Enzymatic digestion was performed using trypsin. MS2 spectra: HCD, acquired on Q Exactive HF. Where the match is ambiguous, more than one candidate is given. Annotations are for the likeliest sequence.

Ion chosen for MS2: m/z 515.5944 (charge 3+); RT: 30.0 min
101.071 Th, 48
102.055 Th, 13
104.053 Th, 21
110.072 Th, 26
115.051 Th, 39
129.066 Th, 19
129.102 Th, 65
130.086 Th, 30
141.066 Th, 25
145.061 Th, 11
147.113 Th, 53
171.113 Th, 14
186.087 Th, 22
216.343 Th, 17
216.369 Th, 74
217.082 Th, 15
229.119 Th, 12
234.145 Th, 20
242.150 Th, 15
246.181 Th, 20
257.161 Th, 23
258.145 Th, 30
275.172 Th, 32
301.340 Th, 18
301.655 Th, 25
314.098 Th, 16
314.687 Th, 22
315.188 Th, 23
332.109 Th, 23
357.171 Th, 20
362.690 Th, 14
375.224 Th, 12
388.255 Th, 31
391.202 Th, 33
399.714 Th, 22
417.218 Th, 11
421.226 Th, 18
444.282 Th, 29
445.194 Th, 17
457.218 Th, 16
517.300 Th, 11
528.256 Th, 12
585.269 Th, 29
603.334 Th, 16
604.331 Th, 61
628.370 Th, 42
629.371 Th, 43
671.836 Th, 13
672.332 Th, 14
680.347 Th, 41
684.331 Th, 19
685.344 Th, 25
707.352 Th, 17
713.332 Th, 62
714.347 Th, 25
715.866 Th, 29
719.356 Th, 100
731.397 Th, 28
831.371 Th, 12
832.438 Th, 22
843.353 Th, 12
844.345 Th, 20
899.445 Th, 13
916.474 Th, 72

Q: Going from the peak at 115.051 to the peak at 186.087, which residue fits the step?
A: For a gap of 71.036, the match is alanine (A), with residue mass 71.037.

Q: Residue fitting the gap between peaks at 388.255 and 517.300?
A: The match is glutamate (E): gap 129.045, residue mass 129.043.

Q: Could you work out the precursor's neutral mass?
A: Applying (m/z − 1.00728) × 3 yields 1543.761 Da.

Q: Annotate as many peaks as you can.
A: 147.113 is y(1), 275.172 is y(2), 388.255 is y(3), 517.300 is y(4), 604.331 is y(5), 719.356 is y(6), 832.438 is y(7), 680.347 is y(11)++, 715.866 is y(12)++, 115.051 is b(2), 186.087 is b(3), 457.218 is b(5), 585.269 is b(6), 713.332 is b(7), 357.171 is b(7)++, 129.102 is y(1)-H2O, 130.086 is y(1)-NH3, 257.161 is y(2)-H2O, 258.145 is y(2)-NH3, 671.836 is y(11)-NH3++, 707.352 is y(12)-NH3++, 314.098 is DSE-H2O internal, 332.109 is DSE internal, 445.194 is LDSE internal, 528.256 is DRQQ internal, 101.071 is immonium Q, 102.055 is immonium E, 672.332 is y(11)-NH3++ isotope

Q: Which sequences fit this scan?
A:
- GGADRQQLDSELQK: 99%

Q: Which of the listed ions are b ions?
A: b2, b3, b5, b6 and b7.

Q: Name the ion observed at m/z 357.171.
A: You are looking at b(7)++ at m/z 357.171, which corresponds to the first 7 residues (GGADRQQ), charge 2+.

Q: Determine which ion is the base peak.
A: The ion y(6) accounts for m/z 719.356: the last 6 residues (DSELQK), charge 1+.